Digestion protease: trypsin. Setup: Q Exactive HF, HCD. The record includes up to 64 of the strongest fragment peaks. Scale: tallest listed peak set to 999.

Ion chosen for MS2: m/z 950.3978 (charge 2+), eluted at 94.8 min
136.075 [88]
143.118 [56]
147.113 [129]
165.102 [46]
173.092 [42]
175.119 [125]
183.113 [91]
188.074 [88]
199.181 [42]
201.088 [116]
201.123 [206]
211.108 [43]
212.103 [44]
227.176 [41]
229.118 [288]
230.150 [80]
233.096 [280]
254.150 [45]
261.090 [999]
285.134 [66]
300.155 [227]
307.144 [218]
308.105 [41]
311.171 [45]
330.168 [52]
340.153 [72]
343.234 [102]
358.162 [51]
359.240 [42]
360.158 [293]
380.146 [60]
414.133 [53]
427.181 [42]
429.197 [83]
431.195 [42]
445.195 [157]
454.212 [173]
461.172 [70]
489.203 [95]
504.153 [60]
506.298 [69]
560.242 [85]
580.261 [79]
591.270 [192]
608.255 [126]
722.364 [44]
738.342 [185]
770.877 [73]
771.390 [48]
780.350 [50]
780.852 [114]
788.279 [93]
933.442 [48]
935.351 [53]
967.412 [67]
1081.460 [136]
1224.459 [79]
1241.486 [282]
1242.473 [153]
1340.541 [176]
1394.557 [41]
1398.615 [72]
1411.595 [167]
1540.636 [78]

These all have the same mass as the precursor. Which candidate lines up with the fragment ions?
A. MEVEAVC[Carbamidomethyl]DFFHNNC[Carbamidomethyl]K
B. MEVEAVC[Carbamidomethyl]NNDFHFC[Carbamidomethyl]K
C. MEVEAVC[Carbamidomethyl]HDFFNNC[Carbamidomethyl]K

The answer is B, MEVEAVC[Carbamidomethyl]NNDFHFC[Carbamidomethyl]K. The b and y ion matches total 11 for A, 15 for B and 11 for C.

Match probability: 99%
Peak labels:
147.11,y1
307.14,y2
454.21,y3
591.27,y4
738.34,y5
967.41,y7
1081.46,y8
1241.49,y9
1340.54,y10
1411.60,y11
1540.64,y12
261.09,b2
360.16,b3
489.20,b4
560.24,b5
1224.46,y9-NH3
1394.56,y11-NH3
233.10,a2
173.09,int. EA-CO
201.09,int. EA
201.12,int. EV-CO
211.11,int. EV-H2O
229.12,int. EV
285.13,int. FH
300.16,int. VEA
308.11,int. FC[Carbamidomethyl]
340.15,int. EVE-H2O
358.16,int. EVE
429.20,int. EVEA
504.15,int. C[Carbamidomethyl]NND